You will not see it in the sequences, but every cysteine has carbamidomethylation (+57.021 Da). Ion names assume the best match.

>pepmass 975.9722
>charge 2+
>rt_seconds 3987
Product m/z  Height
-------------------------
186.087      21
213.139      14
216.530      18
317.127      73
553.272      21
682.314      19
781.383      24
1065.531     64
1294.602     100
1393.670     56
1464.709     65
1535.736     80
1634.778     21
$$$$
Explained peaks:
553.272 → y5
682.314 → y6 +E
781.383 → y7 +V
1065.531 → y10 +GQV
1294.602 → y12 +ND
1393.670 → y13 +V
1464.709 → y14 +A
1535.736 → y15 +A
186.087 → b2 +NA
317.127 → b3 +M
Possible sequences:
1. NAMVAAVNDGQVVEGGYTR, probability 99%
PTMs: none
Formula: C81H131N25O29S
Mass error: +1.7 ppm
Stretches of unproven order: N1-A2, N8-D9, G10-V12, G15-R19

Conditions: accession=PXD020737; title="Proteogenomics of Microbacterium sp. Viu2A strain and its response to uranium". Taxonomy: Microbacterium sp. Conditions of this sample: strain: Viu2A. Digestion: trypsin. Instrument of acquisition: Q Exactive HF.